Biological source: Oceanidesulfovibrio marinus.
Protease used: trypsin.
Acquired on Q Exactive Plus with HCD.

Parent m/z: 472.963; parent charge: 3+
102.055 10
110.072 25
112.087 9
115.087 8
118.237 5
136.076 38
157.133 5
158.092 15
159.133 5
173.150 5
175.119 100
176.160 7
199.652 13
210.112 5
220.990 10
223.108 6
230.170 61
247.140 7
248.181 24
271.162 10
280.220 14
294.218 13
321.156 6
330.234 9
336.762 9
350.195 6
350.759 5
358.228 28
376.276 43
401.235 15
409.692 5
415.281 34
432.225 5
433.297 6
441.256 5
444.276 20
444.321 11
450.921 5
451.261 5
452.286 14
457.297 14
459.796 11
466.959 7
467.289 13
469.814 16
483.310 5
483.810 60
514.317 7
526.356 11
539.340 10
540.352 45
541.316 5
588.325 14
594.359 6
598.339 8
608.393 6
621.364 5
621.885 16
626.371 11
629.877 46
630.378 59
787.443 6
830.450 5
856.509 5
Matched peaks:
175.119,y1 +R
451.261,y3 +LY
588.325,y4 +H
830.450,y6 +IE
294.218,b1²⁺ +(+229.16)-K(+229.16)
350.759,b2²⁺ +I
415.281,b3²⁺ +E
483.810,b4²⁺ +H
540.352,b5²⁺ +L
621.885,b6²⁺ +Y
158.092,y1-NH3
321.156,y2-NH3
466.959,precursor-H2O³⁺
467.289,precursor-NH3³⁺
102.055,imm(E)
110.072,imm(H)
112.087,imm(R-NH3)
136.076,imm(Y)
230.170,whole tag
Peptide call: (+229.16)-K(+229.16)IEHLYR [0.99]
PTMs: a TMT 6/10/11-plex tag on the N-terminus and a TMT 6/10/11-plex tag on K1
Elemental formula: C60[13C]8H111N15[15N]2O15
Matched intensity: 47%
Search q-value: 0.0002
Organism: Oceanidesulfovibrio marinus
Observed mass: 1415.867 Da